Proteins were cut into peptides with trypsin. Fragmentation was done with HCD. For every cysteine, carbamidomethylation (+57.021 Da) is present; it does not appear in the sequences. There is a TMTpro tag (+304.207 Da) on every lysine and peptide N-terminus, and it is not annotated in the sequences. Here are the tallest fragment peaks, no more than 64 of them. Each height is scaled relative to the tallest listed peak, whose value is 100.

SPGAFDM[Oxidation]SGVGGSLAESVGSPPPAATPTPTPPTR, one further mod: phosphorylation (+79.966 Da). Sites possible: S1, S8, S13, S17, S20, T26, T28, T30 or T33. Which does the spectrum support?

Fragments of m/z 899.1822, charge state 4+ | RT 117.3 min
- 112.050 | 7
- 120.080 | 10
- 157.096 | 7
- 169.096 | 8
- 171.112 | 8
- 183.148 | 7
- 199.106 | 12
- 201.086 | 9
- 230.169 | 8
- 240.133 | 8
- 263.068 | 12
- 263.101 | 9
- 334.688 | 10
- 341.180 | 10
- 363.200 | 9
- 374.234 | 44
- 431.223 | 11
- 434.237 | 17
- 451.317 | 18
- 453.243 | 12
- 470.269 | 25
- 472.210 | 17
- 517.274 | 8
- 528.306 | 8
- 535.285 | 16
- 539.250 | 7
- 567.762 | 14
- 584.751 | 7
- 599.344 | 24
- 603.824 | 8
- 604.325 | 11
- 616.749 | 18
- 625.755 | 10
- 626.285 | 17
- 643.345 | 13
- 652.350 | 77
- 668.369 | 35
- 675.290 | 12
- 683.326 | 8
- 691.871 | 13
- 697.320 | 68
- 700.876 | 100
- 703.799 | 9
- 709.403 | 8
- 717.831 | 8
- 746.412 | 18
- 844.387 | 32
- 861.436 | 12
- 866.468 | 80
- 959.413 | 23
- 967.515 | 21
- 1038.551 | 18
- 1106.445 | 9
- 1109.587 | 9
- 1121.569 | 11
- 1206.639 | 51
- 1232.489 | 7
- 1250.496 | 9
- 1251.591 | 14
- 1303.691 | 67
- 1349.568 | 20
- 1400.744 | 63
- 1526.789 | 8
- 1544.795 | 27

Modified at S1: S[Phospho]PGAFDM[Oxidation]SGVGGSLAESVGSPPPAATPTPTPPTR. Placement on S1 fits b4 at 697.320, b5 at 844.387 and b6 at 959.413; placement on S8 does not. For b4 at 697.320, b5 at 844.387 and b6 at 959.413, S1 gives a match and placement on S13 gives none. The fragment evidence, b4 at 697.320, b5 at 844.387 and b6 at 959.413, agrees with S1 but not with S17.

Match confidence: very strong, 99%
Explained peaks:
470.269  y4
668.369  y6
334.688  y6^2
866.468  y8
967.515  y9
1038.551  y10
1109.587  y11
1206.639  y12
603.824  y12^2
1303.691  y13
652.350  y13^2
1400.744  y14
700.876  y14^2
1544.795  y16
472.210  b1
626.285  b3
697.320  b4
844.387  b5
959.413  b6
1106.445  b7
1250.496  b9
1349.568  b10
453.243  y4-17
643.345  y13-18^2
691.871  y14-18^2
1526.789  y16-18
528.306  b3-98
599.344  b4-98
746.412  b5-98
861.436  b6-98
1232.489  b9-18
1251.591  b10-98
157.096  int(GV)
169.096  int(PA)
171.112  int(TP-28)
199.106  int(TP)
201.086  int(AE)
240.133  int(PAA)
263.068  int(DM[Oxidation])
263.101  int(FD)
341.180  int(VGSP)
363.200  int(PPPA)
434.237  int(PPPAA)
535.285  int(PPPAAT)
120.080  immonium F
604.325  y12^2 iso1